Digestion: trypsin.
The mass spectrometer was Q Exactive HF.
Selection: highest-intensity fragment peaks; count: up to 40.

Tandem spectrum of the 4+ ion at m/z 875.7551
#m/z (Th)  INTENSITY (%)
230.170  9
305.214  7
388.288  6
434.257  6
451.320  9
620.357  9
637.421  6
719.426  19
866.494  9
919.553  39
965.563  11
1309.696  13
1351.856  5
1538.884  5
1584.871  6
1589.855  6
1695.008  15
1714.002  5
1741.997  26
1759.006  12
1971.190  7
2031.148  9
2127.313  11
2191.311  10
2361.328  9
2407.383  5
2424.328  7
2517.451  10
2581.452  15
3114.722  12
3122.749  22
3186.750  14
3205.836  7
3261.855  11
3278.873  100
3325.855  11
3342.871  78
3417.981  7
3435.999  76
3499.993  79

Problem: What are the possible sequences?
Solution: {"[TMTpro]-ESVVFVQTDK[TMTpro]PM[Oxidation]YK[TMTpro]PGQSVK[TMTpro]": "99%"}

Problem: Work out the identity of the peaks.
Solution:
305.214  tag ion
434.257  b1
451.320  y1
620.357  b3
637.421  y3
719.426  b4
866.494  b5
919.553  y6
965.563  b6
1309.696  b9
1351.856  y7
1695.008  y10-CH4SO
1714.002  a10
1741.997  b10
1759.006  y10
2127.313  y11-CH4SO
2191.311  y11
2407.383  y13
2517.451  y14-H2O
2581.452  b14
3499.993  precursor

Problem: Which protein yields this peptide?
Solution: Alpha-1-inhibitor 3 (A1i3, P14046), residues 126 to 145; the same sequence is also encoded elsewhere (other genes: 3).

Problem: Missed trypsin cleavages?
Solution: Zero missed sites.

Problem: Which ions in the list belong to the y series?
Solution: y1, y3, y6, y7, y10, y11 and y13.